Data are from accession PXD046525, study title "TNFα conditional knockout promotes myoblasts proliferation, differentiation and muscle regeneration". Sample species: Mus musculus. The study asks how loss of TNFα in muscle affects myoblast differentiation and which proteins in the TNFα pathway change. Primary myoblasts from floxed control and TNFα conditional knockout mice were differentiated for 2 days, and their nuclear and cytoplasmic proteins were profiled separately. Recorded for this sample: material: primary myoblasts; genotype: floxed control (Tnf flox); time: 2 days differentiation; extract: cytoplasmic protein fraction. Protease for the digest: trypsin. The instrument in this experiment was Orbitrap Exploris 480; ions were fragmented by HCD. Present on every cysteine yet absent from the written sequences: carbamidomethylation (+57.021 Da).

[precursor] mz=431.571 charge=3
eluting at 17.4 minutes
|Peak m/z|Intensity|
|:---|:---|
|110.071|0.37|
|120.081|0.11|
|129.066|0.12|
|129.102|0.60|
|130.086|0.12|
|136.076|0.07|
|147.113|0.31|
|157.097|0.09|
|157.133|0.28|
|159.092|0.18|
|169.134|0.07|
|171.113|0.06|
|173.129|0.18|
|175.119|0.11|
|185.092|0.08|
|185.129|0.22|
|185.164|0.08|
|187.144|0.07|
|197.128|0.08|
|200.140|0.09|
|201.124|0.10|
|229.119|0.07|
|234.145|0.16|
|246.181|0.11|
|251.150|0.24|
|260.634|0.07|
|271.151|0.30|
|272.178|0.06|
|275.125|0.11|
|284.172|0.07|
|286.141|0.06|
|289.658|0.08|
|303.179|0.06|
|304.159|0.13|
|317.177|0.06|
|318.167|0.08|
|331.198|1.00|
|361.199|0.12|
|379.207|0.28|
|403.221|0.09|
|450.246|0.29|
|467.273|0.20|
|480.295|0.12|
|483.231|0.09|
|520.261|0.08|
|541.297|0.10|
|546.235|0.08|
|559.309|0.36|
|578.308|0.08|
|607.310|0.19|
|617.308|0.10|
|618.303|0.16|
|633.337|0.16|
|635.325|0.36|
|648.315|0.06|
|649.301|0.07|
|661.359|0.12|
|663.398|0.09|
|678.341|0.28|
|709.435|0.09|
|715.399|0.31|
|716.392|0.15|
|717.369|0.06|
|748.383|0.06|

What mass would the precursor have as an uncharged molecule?
Using (m/z − 1.00728) × 3, the mass is 1291.691 Da.

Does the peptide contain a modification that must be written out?
Negative.

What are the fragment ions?
110.071 = imm. H; 129.102 = y1-18; 130.086 = y1-17; 147.113 = y1; 157.097 = y3-18^2; 169.134 = int(VP-28); 185.092 = int(PS); 197.128 = int(VP); 201.124 = int(VE-28); 229.119 = int(VE); 234.145 = y2; 251.150 = b2; 271.151 = y5-18^2; 286.141 = int(GVE); 289.658 = b5^2; 318.167 = b6^2; 331.198 = y3; 361.199 = b3-18; 379.207 = b3; 450.246 = b4; 541.297 = y5-18; 559.309 = y5; 578.308 = b5; 618.303 = b6-17; 635.325 = b6; 715.399 = y7; 717.369 = b7-17

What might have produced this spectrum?
HLQAQGVEVPSK - 99%

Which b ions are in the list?
b2, b3, b4, b5 and b6.

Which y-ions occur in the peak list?
y1, y2, y3, y5 and y7.

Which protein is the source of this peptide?
Eukaryotic translation initiation factor 5B (Eif5b, Q05D44), residues 424 to 435.